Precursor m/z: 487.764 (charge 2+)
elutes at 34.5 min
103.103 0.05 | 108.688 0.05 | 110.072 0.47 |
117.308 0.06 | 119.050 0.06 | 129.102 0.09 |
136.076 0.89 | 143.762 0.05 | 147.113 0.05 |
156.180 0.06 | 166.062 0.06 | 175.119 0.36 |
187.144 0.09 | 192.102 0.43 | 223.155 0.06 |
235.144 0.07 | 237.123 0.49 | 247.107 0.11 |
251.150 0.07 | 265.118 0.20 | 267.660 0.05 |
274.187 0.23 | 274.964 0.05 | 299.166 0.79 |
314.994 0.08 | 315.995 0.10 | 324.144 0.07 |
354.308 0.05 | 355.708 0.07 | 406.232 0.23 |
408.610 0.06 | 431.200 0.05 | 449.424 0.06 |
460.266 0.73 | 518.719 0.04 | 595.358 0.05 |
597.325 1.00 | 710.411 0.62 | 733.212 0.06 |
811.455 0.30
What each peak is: y4 (597.325) | Y immonium (136.076) | y4^2+ (299.166) | y3 (460.266) | y5 (710.411) | a2 (237.123) | H immonium (110.072) | y1 (175.119) | y6 (811.455) | y6^2+ (406.232) | y2 (274.187) | b2 (265.118) | b2-H2O (247.107) | y5^2+ (355.708) | HW internal (324.144) | IH internal (251.150) | IH-CO internal (223.155)
Likeliest peptide: YTIHWVR 0.99
Mods: none
Molecular formula: C47H67N13O10
Explained intensity: 79%
Cleavages seen: 6 of 6
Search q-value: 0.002
From protein: Immunoglobulin gamma-1 heavy chain (P0DOX5)
Location: 32-38
Taxon: Homo sapiens
Neutral mass: 973.513 Da
Order not shown by the fragments: none

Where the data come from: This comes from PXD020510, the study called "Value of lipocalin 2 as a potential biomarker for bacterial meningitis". The sample was obtained from Homo sapiens. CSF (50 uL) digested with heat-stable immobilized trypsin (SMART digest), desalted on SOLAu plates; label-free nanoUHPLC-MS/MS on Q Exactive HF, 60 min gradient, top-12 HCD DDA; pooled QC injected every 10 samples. The sample: material: cerebrospinal fluid. Protease for the digest: trypsin. The data come from Q Exactive HF.